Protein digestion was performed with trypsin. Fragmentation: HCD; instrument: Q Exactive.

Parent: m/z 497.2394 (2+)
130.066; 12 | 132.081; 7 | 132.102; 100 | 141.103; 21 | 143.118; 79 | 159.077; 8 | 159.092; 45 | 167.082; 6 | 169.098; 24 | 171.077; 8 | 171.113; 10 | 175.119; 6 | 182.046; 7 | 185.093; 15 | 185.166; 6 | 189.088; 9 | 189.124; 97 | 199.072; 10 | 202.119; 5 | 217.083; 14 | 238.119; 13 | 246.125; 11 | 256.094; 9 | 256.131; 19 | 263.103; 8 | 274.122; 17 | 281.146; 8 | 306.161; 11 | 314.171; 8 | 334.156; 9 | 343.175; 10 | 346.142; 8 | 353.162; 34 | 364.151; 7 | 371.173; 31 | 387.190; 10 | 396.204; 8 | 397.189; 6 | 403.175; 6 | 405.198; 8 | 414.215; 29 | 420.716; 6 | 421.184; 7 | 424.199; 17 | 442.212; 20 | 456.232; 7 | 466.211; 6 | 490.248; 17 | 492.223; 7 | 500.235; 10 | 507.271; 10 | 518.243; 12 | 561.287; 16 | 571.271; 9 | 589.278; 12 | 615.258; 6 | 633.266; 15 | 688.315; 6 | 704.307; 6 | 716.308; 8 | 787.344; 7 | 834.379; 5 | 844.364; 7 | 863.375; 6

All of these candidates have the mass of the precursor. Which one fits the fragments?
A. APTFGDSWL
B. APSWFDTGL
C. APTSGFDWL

Candidate B, APSWFDTGL. Totals of matched b and y ions: 2 for A, 8 for B and 2 for C.

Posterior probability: 99%
Peak annotations:
m/z 132.102: y1+
m/z 141.103: a2+
m/z 159.077: internal-TG
m/z 159.092: imm(W)
m/z 167.082: internal-PS-H2O
m/z 169.098: b2+
m/z 171.113: y2-H2O+
m/z 185.093: internal-PS
m/z 189.088: internal-DT-CO
m/z 189.124: y2+
m/z 199.072: internal-DT-H2O
m/z 217.083: internal-DT
m/z 238.119: b3-H2O+
m/z 256.131: b3+
m/z 263.103: internal-FD
m/z 306.161: internal-WF-CO
m/z 334.156: internal-WF
m/z 346.142: internal-FDT-H2O
m/z 353.162: internal-PSW-H2O
m/z 364.151: internal-FDT
m/z 371.173: internal-PSW
m/z 387.190: y4-H2O+
m/z 405.198: y4+
m/z 414.215: a4+
m/z 424.199: b4-H2O+
m/z 442.212: b4+
m/z 518.243: internal-PSWF
m/z 561.287: a5+
m/z 571.271: b5-H2O+
m/z 589.278: b5+
m/z 633.266: internal-PSWFD
m/z 704.307: b6+
m/z 787.344: b7-H2O+
m/z 844.364: b8-H2O+